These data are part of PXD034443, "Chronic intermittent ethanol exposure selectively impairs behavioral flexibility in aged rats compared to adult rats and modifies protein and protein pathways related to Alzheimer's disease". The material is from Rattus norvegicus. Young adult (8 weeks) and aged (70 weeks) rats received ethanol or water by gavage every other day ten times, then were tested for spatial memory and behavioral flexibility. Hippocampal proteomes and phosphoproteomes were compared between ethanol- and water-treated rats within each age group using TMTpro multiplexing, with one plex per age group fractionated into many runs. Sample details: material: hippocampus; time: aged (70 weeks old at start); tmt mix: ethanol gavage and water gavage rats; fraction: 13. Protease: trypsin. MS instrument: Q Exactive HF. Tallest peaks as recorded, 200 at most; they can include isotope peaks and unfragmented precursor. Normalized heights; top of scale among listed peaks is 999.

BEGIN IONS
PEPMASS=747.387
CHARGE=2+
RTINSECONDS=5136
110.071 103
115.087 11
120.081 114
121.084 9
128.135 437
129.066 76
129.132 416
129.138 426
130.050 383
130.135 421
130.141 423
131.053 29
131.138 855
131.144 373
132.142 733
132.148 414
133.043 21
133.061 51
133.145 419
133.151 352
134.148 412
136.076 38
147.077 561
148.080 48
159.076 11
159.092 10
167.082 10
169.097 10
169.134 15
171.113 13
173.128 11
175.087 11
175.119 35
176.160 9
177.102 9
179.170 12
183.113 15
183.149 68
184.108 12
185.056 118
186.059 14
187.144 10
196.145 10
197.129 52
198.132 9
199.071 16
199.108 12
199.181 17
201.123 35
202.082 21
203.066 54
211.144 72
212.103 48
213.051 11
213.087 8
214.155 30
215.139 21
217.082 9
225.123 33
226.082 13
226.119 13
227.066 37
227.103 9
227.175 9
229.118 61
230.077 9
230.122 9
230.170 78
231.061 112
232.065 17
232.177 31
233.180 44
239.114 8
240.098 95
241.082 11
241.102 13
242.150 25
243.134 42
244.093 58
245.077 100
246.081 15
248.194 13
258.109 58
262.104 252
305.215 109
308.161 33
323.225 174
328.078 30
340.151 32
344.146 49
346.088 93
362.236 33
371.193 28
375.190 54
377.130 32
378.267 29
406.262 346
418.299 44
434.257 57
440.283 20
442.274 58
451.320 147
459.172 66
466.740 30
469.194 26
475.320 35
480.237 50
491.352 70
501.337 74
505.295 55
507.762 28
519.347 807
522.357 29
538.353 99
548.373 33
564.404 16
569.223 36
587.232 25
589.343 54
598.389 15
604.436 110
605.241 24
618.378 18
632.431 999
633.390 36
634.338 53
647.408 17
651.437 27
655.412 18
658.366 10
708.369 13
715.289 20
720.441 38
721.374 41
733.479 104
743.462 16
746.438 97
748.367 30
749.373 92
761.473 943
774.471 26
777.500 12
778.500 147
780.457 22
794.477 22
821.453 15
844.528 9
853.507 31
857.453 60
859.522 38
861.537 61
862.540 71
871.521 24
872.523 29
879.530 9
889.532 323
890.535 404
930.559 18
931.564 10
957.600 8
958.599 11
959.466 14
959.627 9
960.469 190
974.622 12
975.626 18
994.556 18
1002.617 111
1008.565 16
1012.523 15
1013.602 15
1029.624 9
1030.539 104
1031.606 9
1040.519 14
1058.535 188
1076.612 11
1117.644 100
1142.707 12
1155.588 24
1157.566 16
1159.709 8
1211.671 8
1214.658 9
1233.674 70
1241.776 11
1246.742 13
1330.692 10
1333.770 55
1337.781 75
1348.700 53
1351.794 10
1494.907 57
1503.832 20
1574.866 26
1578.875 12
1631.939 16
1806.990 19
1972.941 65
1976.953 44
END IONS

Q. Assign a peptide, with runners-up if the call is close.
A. (tmtpro)-TLLEQLDDDQ
Posterior probability: 99%

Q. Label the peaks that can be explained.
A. 128.135 -> tag reporter; 129.066 -> y1-H2O+; 129.132 -> tag reporter; 129.138 -> tag reporter; 130.135 -> tag reporter; 130.141 -> tag reporter; 131.138 -> tag reporter; 131.144 -> tag reporter; 132.142 -> tag reporter; 132.148 -> tag reporter; 133.145 -> tag reporter; 133.151 -> tag reporter; 134.148 -> tag reporter; 147.077 -> y1+; 148.080 -> y1+ M+1; 199.181 -> internal-LL-CO; 201.123 -> internal-LD-CO; 203.066 -> internal-DD-CO; 214.155 -> internal-QL-CO; 215.139 -> internal-LE-CO; 225.123 -> internal-LE-H2O; 227.175 -> internal-LL; 229.118 -> internal-LD; 230.122 -> internal-LD M+1; 231.061 -> internal-DD; 232.065 -> internal-DD M+1; 240.098 -> internal-EQ-H2O; 241.102 -> internal-EQ-H2O M+1; 242.150 -> internal-QL; 243.134 -> internal-LE; 244.093 -> y2-H2O+; 245.077 -> y2-NH3+; 246.081 -> y2-NH3+ M+1; 258.109 -> internal-EQ; 262.104 -> y2+; 305.215 -> intact tag; 344.146 -> internal-LDD; 346.088 -> internal-DDD; 371.193 -> internal-LEQ; 377.130 -> y3+; 378.267 -> a1+; 406.262 -> b1+; 459.172 -> internal-LDDD; 491.352 -> a2+; 501.337 -> b2-H2O+; 519.347 -> b2+; 587.232 -> y5-H2O+; 604.436 -> a3+; 605.241 -> y5+; 632.431 -> b3+; 715.289 -> y6-H2O+; 733.479 -> a4+; 743.462 -> b4-H2O+; 761.473 -> b4+; 861.537 -> a5+; 871.521 -> b5-H2O+; 889.532 -> b5+; 974.622 -> a6+; 1002.617 -> b6+; 1117.644 -> b7+; 1214.658 -> b8-H2O+
Likely co-fragmented peptide: (tmtpro)-LLQDYGLIVR (2+, m/z 747.45): 175.119 -> y1+; 720.441 -> y6+; 774.471 -> b4+; 994.556 -> b6+; 1076.612 -> y9+